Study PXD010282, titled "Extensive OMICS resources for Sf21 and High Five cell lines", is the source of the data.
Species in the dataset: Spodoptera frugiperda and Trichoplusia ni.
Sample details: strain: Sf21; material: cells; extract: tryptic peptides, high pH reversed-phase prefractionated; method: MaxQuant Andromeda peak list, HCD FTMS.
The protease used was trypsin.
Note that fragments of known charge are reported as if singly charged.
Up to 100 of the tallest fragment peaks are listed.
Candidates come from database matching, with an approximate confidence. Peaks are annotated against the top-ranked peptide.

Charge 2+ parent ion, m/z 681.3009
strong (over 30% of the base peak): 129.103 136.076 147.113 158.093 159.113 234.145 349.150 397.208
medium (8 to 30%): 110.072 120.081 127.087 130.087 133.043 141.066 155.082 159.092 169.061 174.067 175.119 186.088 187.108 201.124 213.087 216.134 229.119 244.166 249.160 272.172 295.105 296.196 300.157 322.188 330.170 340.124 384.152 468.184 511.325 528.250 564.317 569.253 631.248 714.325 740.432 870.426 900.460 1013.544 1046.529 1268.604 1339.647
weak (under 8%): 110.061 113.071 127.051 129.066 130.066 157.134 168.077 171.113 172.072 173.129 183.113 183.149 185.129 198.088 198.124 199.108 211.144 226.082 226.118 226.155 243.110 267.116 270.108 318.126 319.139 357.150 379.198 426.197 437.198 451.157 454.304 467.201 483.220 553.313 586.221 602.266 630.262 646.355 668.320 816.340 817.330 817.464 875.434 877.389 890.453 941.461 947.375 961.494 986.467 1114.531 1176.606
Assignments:
| m/z | ion |
|---|---|
| 147.113 | y1 +K |
| 234.145 | y2 +S |
| 397.208 | y3 +Y |
| 528.250 | y4 +M |
| 714.325 | y5 +W |
| 877.389 | y6 +Y |
| 186.088 | b2 +QG |
| 243.110 | b3 +G |
| 357.150 | b4 +N |
| 129.103 | y1-H2O |
| 130.087 | y1-NH3 |
| 216.134 | y2-H2O |
| 379.198 | y3-H2O |
| 168.077 | b2-H2O |
| 169.061 | b2-NH3 |
| 226.082 | b3-NH3 |
| 340.124 | b4-NH3 |
| 467.201 | b5-H2O |
| 468.184 | b5-NH3 |
| 630.262 | b6-H2O |
| 631.248 | b6-NH3 |
| 816.340 | b7-H2O |
| 817.330 | b7-NH3 |
| 158.093 | a2 |
| 172.072 | internal GN |
| 318.126 | internal WM |
| 136.076 | imm Y |
| 159.092 | imm W |
Match: QGGNQYWMYSK (prob. 99%)
Chemical formula: C61H84N16O18S
Precursor mass error: +0.2 ppm
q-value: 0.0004
Precursor neutral mass: 1360.587 Da